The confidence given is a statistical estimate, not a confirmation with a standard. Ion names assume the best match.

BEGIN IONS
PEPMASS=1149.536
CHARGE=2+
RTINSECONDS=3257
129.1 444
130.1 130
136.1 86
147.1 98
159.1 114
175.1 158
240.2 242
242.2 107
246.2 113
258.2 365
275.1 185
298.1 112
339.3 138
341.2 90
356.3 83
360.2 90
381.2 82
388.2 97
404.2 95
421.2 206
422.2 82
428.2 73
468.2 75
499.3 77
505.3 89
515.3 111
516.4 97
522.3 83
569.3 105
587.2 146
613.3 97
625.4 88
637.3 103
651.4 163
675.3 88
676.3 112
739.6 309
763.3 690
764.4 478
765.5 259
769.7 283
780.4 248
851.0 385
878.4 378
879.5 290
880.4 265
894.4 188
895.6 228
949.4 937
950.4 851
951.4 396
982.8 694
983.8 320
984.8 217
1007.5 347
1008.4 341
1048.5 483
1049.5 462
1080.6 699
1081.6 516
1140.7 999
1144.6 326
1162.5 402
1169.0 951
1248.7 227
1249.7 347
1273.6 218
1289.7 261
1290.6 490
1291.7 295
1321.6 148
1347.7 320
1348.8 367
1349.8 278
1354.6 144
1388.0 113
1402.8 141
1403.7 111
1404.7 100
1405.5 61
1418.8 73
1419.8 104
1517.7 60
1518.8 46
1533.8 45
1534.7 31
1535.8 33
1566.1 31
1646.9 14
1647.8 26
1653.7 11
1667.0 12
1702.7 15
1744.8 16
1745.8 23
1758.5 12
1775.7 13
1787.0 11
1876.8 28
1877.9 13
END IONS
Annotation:
129.1: y1-H2O
136.1: Y immonium
147.1: y1
240.2: b2-H2O
258.2: b2
275.1: y2
388.2: y3
404.2: b3-NH3
421.2: b3
422.2: b3 13C
505.3: b4-NH3
522.3: b4
587.2: y5-H2O
651.4: b5
763.3: b6-NH3
780.4: b6
894.4: b7
1007.5: b8
1140.7: parent-H2O 2+
1248.7: b10
1273.6: y12-H2O
1347.7: b11
1418.8: b12
1533.8: b13
1534.7: b13 13C
1647.8: y15
Candidate sequences: {"KEYTEENIQLVADGCCNLQK": "99%"}
Molecular formula: C96H156N26O35S2 | Matched intensity: 27% | Protein's organism: Mus musculus

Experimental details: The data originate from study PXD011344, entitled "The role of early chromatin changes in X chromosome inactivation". Taxon: Mus musculus. Sample conditions: strain: TX1072 female embryonic stem cell line or derived clone; material: embryonic stem cell nuclear extract; extract: anti-FLAG immunoprecipitation, on-bead digest. Protease: trypsin. The mass spectrometer used was Orbitrap Fusion, with HCD as the fragmentation method. Low-resolution MS/MS; allow 0.5 m/z on fragment masses.